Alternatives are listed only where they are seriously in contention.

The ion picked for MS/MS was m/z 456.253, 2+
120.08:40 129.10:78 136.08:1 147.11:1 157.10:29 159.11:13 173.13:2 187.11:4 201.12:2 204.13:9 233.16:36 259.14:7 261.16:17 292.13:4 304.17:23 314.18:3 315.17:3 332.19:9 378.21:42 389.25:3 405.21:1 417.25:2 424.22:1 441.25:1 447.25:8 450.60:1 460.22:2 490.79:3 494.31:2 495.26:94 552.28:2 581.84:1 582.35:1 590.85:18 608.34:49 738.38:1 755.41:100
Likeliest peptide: GVFIYQGK
Confidence: 99%
PTMs: none | Backbone bonds with an ion: 6 of 7 | Order not fixed by the main ion series: G1-V2
Interpreted peaks: 120.08 = Imm-F, 129.10 = a2, 136.08 = Imm-Y, 147.11 = y1, 157.10 = b2, 187.11 = y2-NH3, 204.13 = y2, 233.16 = FI-CO internal, 261.16 = FI internal, 292.13 = YQ internal, 304.17 = b3, 314.18 = y3-H2O, 315.17 = y3-NH3, 332.19 = y3, 378.21 = y6 2+, 389.25 = a4, 405.21 = IYQ internal, 417.25 = b4, 424.22 = FIY internal, 447.25 = precursor-H2O 2+, 495.26 = y4, 552.28 = FIYQ internal, 608.34 = y5, 738.38 = y6-NH3, 755.41 = y6

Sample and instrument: The sample: run type: standard. Spectra were acquired by HCD fragmentation. The peptides are synthetic standards.